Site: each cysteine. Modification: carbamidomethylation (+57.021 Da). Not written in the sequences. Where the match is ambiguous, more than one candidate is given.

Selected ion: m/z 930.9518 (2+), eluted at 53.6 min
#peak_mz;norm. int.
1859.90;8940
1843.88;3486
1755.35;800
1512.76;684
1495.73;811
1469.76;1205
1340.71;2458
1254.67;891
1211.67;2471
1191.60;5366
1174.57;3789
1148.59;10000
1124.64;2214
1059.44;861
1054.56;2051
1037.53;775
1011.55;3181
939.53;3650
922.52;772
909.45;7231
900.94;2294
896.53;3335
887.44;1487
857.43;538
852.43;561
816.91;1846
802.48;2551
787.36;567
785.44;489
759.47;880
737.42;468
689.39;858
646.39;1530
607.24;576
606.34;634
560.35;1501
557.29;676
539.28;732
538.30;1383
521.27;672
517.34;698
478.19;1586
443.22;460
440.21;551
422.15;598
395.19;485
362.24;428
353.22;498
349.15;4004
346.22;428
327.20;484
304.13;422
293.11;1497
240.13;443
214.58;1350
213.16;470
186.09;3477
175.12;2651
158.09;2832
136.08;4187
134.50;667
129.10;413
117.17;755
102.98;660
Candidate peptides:
- NAYEESLDHLETLK[Carbamyl]R	85%
Chemical formula: C79H125N23O29 | Intensity explained: 31% | From protein: Myosin-1 (Myh1, Q5SX40) | Residues: 1493-1507 | Measured neutral mass: 1859.889 Da
Peak identities: 175.12 y1, 346.22 y2, 560.35 y4, 689.39 y5, 802.48 y6, 939.53 y7, 1054.56 y8, 1254.67 y10, 1512.76 y12, 186.09 b2, 349.15 b3, 478.19 b4, 607.24 b5, 1059.44 b9, 785.44 y6-NH3, 1037.53 y8-NH3, 1495.73 y12-NH3, 158.09 a2, 422.15 internal YEE, 136.08 imm(Y)

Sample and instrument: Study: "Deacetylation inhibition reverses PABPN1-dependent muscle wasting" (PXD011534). Derived from Mus musculus. Experimental condition: genotype: PABPN1 knockdown (shRNA); extract: acetyl-lysine peptide enrichment. The digest was prepared with trypsin. The spectra were recorded on Q Exactive.